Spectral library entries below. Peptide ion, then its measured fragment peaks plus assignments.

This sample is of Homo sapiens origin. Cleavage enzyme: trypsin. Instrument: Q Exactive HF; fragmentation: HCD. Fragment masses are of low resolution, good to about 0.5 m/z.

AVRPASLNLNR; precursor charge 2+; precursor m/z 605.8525
143.2 / 11 a2
171.1 / 6 b2
175.2 / 15 y1
214.2 / 6
223.2 / 9
239.1 / 4
251.2 / 31
252.1 / 4
272.2 / 5 y2-NH3
279.1 / 4
294.3 / 4
299.2 / 5 a3
327.2 / 16 b3
346.2 / 10
364.2 / 100
365.2 / 10
379.2 / 11
380.2 / 10
392.2 / 7
443.0 / 6 y8^2
449.3 / 11
477.3 / 31 b5-H2O
478.3 / 5
512.2 / 7
520.8 / 4 y9^2
576.3 / 5
585.1 / 4
588.5 / 7
597.2 / 13 prec-H2O^2
597.9 / 4
695.4 / 5 b7
716.4 / 4 y6
809.5 / 11 b8
810.4 / 4 b8 isotope
867.5 / 5 y8-NH3
884.5 / 45 y8
885.4 / 8 y8 isotope
894.6 / 5 a9
1023.6 / 4 y9-NH3
1036.6 / 7 b10
Probability: 99%